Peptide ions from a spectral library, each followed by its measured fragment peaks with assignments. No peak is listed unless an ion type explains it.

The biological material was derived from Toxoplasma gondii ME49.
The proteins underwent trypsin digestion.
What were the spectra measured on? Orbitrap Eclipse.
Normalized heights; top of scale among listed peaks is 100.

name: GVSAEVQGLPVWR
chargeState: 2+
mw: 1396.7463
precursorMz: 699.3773
MZ: [855.485,954.555,727.426,557.321,1083.598,187.107,1241.673,175.119,129.102,288.119,838.450,297.155,670.407,1154.639,315.166,540.296,300.159,226.118,444.208,159.091,426.205,159.076,171.112,143.118,101.071]
abundance: [100,77,74,72,43,26,24,22,20,18,17,14,13,12,12,11,11,10,10,9,9,9,9,8,7]
ann: ["y7","y8","y6","y4","y9","VS internal","y11","y1","a2","SAE internal","y7-17","b4-18","y5","y10","b4","y4-17","AEV internal","b3-18","b5","immonium W","b5-18","SA internal","GL internal","GL-28 internal","immonium Q"]
Conf.: 90%

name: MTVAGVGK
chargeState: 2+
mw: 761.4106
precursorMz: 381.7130
MZ: [104.053,204.135,431.262,360.225,530.330,205.101,631.378,129.102,72.081,215.085,228.135,173.129,303.204,186.124,84.081,147.113,233.096,329.182,201.124,183.113,130.086,285.156,171.113,143.118,314.154,74.060,157.097,272.161,254.151,613.367,214.119,327.201,187.107,129.066]
abundance: [100,80,78,46,46,43,40,38,35,29,26,26,22,19,18,18,17,17,12,11,11,9,9,8,8,7,6,6,5,4,4,4,3,3]
ann: ["immonium M","y2","y5","y4","y6","a2","y7","y1-18","immonium V","b2-18","VAG internal","TV-28 internal","y3","y2-18","immonium K-17","y1","b2","TVAG internal","TV internal","TV-18 internal","y1-17","AGVG internal","VA internal","VA-28 internal","b3-18","immonium T","GV internal","TVA internal","TVA-18 internal","y7-18","GVG internal","VAGV internal","y2-17","AG internal"]
Conf.: 99%

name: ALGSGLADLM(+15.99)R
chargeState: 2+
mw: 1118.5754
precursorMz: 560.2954
MZ: [871.464,157.133,935.466,86.096,621.302,185.129,727.411,791.412,175.118,550.267,557.301,814.444,435.238,242.149,917.456,878.455,371.244]
abundance: [100,85,75,68,51,37,29,26,22,22,20,19,18,14,13,12,11]
ann: ["y9-64","a2","y9","immonium L/I","y5","b2","y7-64","y7","y1","y4","y5-64","y8-64","y3","b3","y9-18","y8","y3-64"]
Conf.: 99%

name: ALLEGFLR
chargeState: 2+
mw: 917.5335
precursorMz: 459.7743
MZ: [734.419,621.335,86.096,157.133,492.293,185.129,175.119,215.139,243.134,603.325,271.177,199.181,120.081,435.272,298.213,288.203,334.140,847.501,717.392,475.267,604.310,227.176,300.156,158.092,447.224,716.408,418.246,233.165,318.182,102.055,205.098,261.159,187.071]
abundance: [100,76,68,67,62,34,14,10,8,8,6,6,5,4,4,3,3,3,3,3,2,2,2,2,2,2,1,1,1,1,1,1,1]
ann: ["y6","y5","immonium L/I","a2","y4","b2","y1","LE-28 internal","LE internal","y5-18","y2-17","LL-28 internal","immonium F","y3","b3","y2","EGF internal","y7","y6-17","y4-17","y5-17","LL internal","LEG internal","y1-17","LEGF internal","y6-18","y3-17","FL-28 internal","GFL internal","immonium E","GF internal","FL internal","EG internal"]
Conf.: 99%

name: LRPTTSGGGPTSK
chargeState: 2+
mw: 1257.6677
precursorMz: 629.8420
MZ: [827.438,989.487,620.836,253.167,1025.536,234.146,270.193,997.541,1112.565,129.102,147.113,495.252,770.415,547.784,432.246,1094.557,1084.569,504.269,414.225,130.086,799.441,216.135,971.480,690.342,489.267,656.373,462.750,791.383,603.303,513.276,573.300,713.396,199.109,171.113,569.339,385.716]
abundance: [100,96,81,62,43,38,37,27,26,21,19,19,17,14,14,14,13,11,10,10,10,9,9,8,8,8,7,6,6,6,6,6,5,5,5,5]
ann: ["b9","y11","prec-18(2+)","b2-17","b11","y2","b2","a11","b12","y1-18","y1","y11(2+)","b8","b12-18(2+)","y4","b12-18","a12","b11-18(2+)","b9(2+)","y1-17","a9","y2-18","y11-18","y8","y5","b6","b10(2+)","y9","y7","b11(2+)","y12(2+)","b7","PT internal","PT-28 internal","b5","b8(2+)"]
Conf.: 99%

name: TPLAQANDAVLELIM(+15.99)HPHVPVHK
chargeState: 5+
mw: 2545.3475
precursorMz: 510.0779
MZ: [662.374,480.294,726.894,813.475,811.398,215.139,110.071,243.134,783.436,605.831,383.230,185.165,549.290,284.172,717.889,582.324,312.192,865.411,694.895,630.375,882.435,356.219,653.857,794.371,213.160,301.116,187.071,494.264,751.435,171.113,334.188,286.141,266.161,579.360,159.076,462.283,573.832,199.108,493.276,235.119,230.077,696.371,129.102,410.240,564.317,475.772,950.537]
abundance: [100,97,81,81,67,58,58,55,51,48,48,47,38,38,33,33,32,29,29,27,23,21,21,21,20,20,20,19,19,19,19,18,18,17,17,16,16,15,15,15,14,13,13,13,13,12,12]
ann: ["y11(2+)","y4","y12(2+)","y7","b8","LE-28 internal","immonium H","LE internal","y13(2+)","y10(2+)","b4","VL-28 internal","y9(2+)","y2","y12-18(2+)","b6","b3","b9-17","y12-64(2+)","y11-64(2+)","b9","LEL internal","y11-17(2+)","b8-17","VL internal","AND internal","DA internal","b5-17","y13-64(2+)","a2","PHV internal","DAV internal","y2-18","y5","DA-28 internal","y4-18","y10-64(2+)","b2","b5-18","HP internal","ND internal","b7","y1-18","PLAQ internal","b6-18","y8(2+)","y8"]
Conf.: 98%